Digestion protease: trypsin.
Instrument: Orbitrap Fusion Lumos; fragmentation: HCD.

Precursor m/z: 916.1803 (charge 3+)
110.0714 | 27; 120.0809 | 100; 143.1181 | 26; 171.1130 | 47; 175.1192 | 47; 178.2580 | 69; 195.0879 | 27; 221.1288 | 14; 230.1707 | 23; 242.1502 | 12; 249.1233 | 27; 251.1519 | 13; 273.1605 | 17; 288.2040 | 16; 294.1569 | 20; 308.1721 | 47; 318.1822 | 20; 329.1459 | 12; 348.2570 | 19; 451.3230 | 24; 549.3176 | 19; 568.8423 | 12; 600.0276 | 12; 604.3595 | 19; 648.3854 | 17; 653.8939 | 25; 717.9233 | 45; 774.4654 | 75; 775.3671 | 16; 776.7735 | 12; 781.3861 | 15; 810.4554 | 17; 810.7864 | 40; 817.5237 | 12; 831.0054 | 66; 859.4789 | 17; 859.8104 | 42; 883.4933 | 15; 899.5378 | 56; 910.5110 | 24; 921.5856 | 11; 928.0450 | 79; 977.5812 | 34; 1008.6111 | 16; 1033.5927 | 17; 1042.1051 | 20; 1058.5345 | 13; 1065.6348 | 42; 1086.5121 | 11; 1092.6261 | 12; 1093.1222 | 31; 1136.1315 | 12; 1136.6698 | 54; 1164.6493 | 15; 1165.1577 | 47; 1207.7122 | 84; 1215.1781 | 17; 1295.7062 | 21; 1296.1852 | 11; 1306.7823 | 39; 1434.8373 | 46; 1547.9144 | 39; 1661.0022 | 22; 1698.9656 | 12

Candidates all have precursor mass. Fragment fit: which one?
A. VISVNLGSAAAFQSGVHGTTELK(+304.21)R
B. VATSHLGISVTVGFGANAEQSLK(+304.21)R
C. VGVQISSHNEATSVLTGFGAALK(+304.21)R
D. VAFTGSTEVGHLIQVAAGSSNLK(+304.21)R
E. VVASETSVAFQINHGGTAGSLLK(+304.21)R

(D)
Matching the b and y ions to the spectrum gives 1 for A, 2 for B, 2 for C, 27 for D and 1 for E.

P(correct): 99%
Fragment ions: y1 175.1192 | y5 921.5856 | y6 1008.6111 | y7 1065.6348 | y8 1136.6698 | y8²⁺ 568.8423 | y9 1207.7122 | y9²⁺ 604.3595 | y10 1306.7823 | y10²⁺ 653.8939 | y11 1434.8373 | y11²⁺ 717.9233 | y12 1547.9144 | y12²⁺ 774.4654 | y13 1661.0022 | y13²⁺ 831.0054 | y14²⁺ 899.5378 | y15²⁺ 928.0450 | y16²⁺ 977.5812 | y17²⁺ 1042.1051 | y18²⁺ 1092.6261 | y19²⁺ 1136.1315 | y20²⁺ 1164.6493 | y21²⁺ 1215.1781 | y21³⁺ 810.4554 | y22³⁺ 859.4789 | b2 171.1130 | b3 318.1822 | b11 1086.5121 | y4-NH3 817.5237 | y17-NH3²⁺ 1033.5927 | b8-H2O 775.3671 | a2 143.1181 | a11 1058.5345 | precursor-NH3³⁺ 910.5110 | internal GH 195.0879 | internal FT-CO 221.1288 | internal IQ 242.1502 | internal FT 249.1233 | internal HL 251.1519 | internal VGH 294.1569 | internal GHL 308.1721 | imm H 110.0714 | imm F 120.0809 | y21³⁺+i 810.7864 | y22³⁺+i 859.8104 | y18²⁺+i 1093.1222